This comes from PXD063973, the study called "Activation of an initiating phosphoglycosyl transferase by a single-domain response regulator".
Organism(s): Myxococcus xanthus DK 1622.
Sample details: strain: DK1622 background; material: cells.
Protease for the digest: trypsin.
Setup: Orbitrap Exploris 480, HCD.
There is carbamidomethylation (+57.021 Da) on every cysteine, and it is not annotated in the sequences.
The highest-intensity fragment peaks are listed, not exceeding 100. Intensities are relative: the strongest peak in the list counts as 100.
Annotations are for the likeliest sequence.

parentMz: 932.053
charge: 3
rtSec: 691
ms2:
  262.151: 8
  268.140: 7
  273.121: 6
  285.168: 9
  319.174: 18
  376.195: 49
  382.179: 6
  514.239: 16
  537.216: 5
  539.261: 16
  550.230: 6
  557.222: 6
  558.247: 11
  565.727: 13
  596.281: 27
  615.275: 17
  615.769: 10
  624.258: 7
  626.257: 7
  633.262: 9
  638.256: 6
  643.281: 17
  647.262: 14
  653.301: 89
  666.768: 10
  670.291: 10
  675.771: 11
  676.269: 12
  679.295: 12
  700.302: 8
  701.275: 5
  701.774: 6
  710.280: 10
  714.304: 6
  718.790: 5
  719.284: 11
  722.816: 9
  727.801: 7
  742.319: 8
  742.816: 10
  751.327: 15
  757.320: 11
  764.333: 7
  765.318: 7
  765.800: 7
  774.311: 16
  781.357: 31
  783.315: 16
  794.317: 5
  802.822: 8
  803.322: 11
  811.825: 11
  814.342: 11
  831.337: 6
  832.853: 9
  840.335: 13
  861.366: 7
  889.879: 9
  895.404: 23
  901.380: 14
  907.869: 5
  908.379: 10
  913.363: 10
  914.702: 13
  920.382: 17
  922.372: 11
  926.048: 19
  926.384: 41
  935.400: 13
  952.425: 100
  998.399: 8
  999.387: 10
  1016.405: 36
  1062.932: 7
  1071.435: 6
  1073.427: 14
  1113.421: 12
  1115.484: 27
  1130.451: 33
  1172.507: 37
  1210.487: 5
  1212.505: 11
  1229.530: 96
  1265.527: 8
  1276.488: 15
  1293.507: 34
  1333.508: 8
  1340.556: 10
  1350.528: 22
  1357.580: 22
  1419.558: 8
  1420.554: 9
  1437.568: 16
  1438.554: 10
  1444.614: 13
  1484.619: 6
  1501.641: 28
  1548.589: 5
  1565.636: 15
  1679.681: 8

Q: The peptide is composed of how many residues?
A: 30 residues long.

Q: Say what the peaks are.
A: 262.151: y2, 319.174: y3, 376.195: y4, 539.261: y5, 596.281: y6, 653.301: y7, 781.357: y8, 895.404: y9, 952.425: y10, 1115.484: y11, 558.247: y11^2, 1172.507: y12, 1229.530: y13, 615.275: y13^2, 1357.580: y14, 679.295: y14^2, 1444.614: y15, 722.816: y15^2, 1501.641: y16, 751.327: y16^2, 832.853: y17^2, 861.366: y18^2, 889.879: y19^2, 285.168: b2, 514.239: b5, 643.281: b6, 700.302: b7, 757.320: b8, 814.342: b9, 901.380: b10, 1016.405: b11, 1073.427: b12, 537.216: b12^2, 1130.451: b13, 565.727: b13^2, 1293.507: b14, 647.262: b14^2, 1350.528: b15, 675.771: b15^2, 1437.568: b16, 719.284: b16^2, 1565.636: b17, 783.315: b17^2, 811.825: b18^2, 1679.681: b19, 840.335: b19^2, 1071.435: b23^2, 764.333: y8-17, 935.400: y10-17, 1212.505: y13-17, 1340.556: y14-17, 670.291: y14-18^2, 714.304: y15-17^2, 1484.619: y16-17, 742.319: y16-18^2, 742.816: y16-17^2, 268.140: b2-17, 382.179: b4-17, 626.257: b6-17, 998.399: b11-18, 999.387: b11-17, 1113.421: b13-17, 557.222: b13-17^2, 1276.488: b14-17, 638.256: b14-18^2, 1333.508: b15-17, 666.768: b15-18^2, 1419.558: b16-18, 1420.554: b16-17, 710.280: b16-18^2, 1548.589: b17-17, 774.311: b17-18^2, 802.822: b18-18^2, 803.322: b18-17^2, 831.337: b19-18^2, 913.363: b20-17^2, 926.048: precursor-18^3, 926.384: precursor-17^3, 273.121: internal GSQ, 676.269: b15^2 M+1

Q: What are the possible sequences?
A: QRGGDEGGGSDGGYGSQGGYGNQGGYGGSR
Conf.: 98%

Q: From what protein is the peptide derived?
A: Uncharacterized protein (MXAN_7354, Q1CVW1), residues 129 to 158.

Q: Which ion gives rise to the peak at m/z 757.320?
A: The m/z 757.320 peak is b8, meaning the first 8 residues (QRGGDEGG), charge 1+.

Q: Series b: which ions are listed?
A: b2, b5, b6, b7, b8, b9, b10, b11, b12, b13, b14, b15, b16, b17, b18, b19 and b23.